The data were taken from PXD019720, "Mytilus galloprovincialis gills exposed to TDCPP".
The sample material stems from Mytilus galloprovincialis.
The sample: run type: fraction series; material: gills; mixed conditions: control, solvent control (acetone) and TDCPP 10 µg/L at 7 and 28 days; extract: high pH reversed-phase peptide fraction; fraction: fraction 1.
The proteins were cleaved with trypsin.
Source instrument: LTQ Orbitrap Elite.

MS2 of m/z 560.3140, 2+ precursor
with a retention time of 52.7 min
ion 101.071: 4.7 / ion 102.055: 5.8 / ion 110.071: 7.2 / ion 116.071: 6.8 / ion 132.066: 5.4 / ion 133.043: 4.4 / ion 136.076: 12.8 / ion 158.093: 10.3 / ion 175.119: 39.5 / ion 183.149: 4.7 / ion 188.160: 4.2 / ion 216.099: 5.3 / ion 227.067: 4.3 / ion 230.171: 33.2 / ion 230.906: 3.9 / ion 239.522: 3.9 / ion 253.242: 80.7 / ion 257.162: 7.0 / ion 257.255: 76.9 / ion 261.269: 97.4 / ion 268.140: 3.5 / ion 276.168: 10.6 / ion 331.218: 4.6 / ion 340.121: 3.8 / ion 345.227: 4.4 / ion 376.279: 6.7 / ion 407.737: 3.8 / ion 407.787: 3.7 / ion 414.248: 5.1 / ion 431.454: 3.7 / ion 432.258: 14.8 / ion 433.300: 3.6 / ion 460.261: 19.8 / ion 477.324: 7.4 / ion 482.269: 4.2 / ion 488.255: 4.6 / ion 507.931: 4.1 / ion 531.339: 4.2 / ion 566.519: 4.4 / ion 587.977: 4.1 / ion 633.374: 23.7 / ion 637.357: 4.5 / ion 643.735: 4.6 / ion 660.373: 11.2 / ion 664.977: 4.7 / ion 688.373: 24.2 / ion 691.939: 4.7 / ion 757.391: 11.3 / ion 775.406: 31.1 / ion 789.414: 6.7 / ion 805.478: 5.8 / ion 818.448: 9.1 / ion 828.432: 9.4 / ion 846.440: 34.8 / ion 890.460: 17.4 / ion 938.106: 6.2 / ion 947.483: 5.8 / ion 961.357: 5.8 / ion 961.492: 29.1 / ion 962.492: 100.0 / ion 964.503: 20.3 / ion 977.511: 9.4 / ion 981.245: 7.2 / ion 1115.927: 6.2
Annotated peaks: 175.119 (y1) | 345.227 (y3) | 432.258 (y4) | 660.373 (y6) | 789.414 (y7) | 331.218 (b1) | 460.261 (b2) | 688.373 (b4) | 775.406 (b5) | 846.440 (b6) | 158.093 (y1-NH3) | 257.162 (y2-NH3) | 414.248 (y4-H2O) | 757.391 (b5-H2O) | 828.432 (b6-H2O) | 531.339 (a3) | 818.448 (a6) | 102.055 (imm E) | 230.171 (intact tag)
Peptide: (+229.16)-TEVESAVR
Confidence: high
Also possible: none
Precursor mass error: +0.0 ppm
Explained intensity: 31%
Species: Mytilus galloprovincialis
Observed mass: 1118.613 Da
Order not shown by the fragments: V3-E4